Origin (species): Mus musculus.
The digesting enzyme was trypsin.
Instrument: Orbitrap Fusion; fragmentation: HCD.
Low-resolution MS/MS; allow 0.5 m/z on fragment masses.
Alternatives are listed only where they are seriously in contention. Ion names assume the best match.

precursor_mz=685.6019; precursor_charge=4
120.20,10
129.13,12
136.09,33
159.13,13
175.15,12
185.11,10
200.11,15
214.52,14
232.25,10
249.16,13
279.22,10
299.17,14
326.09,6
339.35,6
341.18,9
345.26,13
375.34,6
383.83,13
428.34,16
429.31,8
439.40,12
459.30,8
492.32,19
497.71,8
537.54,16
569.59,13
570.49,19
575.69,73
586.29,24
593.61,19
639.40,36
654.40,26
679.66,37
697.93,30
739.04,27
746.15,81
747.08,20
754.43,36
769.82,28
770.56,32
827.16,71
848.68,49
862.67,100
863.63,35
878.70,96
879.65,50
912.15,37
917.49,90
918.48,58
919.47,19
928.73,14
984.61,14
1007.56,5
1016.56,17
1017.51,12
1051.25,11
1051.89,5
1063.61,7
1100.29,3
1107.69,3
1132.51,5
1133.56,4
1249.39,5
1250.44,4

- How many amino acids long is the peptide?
  Residues: 25.

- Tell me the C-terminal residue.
  Arginine, R.

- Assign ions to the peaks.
  175.15 -> y1, 232.25 -> y2, 345.26 -> y3, 492.32 -> y4, 639.40 -> y5, 754.43 -> y6, 917.49 -> y7, 459.30 -> y7^2+, 1016.56 -> y8, 428.34 -> b4, 214.52 -> b4^2+, 341.18 -> b6^2+, 570.49 -> b10^2+, 654.40 -> b12^2+, 697.93 -> b13^2+, 769.82 -> b15^2+, 827.16 -> b16^2+, 862.67 -> b17^2+, 575.69 -> b17^3+, 912.15 -> b18^2+, 1051.25 -> b20^2+, 339.35 -> b3-H2O, 984.61 -> b19-H2O^2+, 120.20 -> F immonium, 136.09 -> Y immonium, 918.48 -> y7 M+1, 1017.51 -> y8 M+1

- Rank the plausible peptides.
  SLRAPREELSPASSGNAVYDFFIGR
Certainty: near certain